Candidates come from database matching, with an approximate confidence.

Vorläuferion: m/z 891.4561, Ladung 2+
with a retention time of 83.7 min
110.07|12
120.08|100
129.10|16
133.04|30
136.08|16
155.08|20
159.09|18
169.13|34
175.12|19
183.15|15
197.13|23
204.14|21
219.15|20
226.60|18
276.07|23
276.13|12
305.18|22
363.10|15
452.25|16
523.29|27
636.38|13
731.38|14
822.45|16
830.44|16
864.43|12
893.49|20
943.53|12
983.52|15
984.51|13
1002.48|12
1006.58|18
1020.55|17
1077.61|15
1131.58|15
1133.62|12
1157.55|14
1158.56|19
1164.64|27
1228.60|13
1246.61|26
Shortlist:
1. AAC(+57.02)DSLSALAWIAFTGK: 0.99
Mods: carbamidomethylation on C3
Monoisotopic mass: 1780.8818 Da
Matched intensity: 50%
Bonds covered: 10 of 16
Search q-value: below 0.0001
Precursor neutral mass: 1780.898 Da
What each peak is:
110.07|12 = ?
120.08|100 = immonium F
129.10|16 = y1-18
133.04|30 = immonium C(cam)
136.08|16 = ?
155.08|20 = ?
159.09|18 = immonium W
169.13|34 = ?
175.12|19 = ?
183.15|15 = ?
197.13|23 = ?
204.14|21 = y2
219.15|20 = ?
226.60|18 = ?
276.07|23 = internal C(+57.02)D
276.13|12 = ?
305.18|22 = y3
363.10|15 = internal C(+57.02)DS
452.25|16 = y4
523.29|27 = y5
636.38|13 = y6
731.38|14 = ?
822.45|16 = y7
830.44|16 = ?
864.43|12 = ?
893.49|20 = y8
943.53|12 = ?
983.52|15 = ?
984.51|13 = ?
1002.48|12 = ?
1006.58|18 = y9
1020.55|17 = ?
1077.61|15 = y10
1131.58|15 = ?
1133.62|12 = ?
1157.55|14 = ?
1158.56|19 = ?
1164.64|27 = y11
1228.60|13 = ?
1246.61|26 = ?

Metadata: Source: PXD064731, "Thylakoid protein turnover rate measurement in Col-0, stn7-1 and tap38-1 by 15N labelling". In terms of species, the sample is from Arabidopsis thaliana. Recorded for this sample: strain: Col-0; genotype: wild type; treatment: 15N metabolic labelling. The enzyme used for digestion was trypsin. The instrument in this experiment was Orbitrap Exploris 240; ions were fragmented by HCD.